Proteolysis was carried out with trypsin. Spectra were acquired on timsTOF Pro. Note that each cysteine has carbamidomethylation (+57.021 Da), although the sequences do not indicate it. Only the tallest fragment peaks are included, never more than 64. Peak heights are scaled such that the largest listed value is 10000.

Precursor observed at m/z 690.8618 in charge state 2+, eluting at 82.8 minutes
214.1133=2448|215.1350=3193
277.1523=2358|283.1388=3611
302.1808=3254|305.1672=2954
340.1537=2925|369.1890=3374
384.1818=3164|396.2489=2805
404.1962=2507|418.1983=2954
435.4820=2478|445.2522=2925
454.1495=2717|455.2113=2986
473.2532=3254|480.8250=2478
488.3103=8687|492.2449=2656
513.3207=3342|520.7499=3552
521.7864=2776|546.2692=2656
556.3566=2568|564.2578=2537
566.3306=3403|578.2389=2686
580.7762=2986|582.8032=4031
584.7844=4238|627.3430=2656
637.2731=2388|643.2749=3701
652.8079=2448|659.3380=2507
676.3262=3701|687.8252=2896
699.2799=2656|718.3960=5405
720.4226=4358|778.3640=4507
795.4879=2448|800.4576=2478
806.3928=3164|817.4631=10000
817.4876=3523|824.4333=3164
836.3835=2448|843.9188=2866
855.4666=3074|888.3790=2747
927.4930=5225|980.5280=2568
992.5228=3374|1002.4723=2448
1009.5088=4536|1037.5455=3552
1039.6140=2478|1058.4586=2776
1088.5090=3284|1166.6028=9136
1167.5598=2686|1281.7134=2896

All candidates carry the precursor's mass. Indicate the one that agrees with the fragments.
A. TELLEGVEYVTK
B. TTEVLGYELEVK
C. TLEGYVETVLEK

Which one? C, TLEGYVETVLEK.

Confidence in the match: 99%
Fragment annotation:
ion	m/z
b2	215.1350
y4	488.3103
b5	564.2578
y6	718.3960
y7	817.4631
y8	980.5280
y9	1037.5455
y10	1166.6028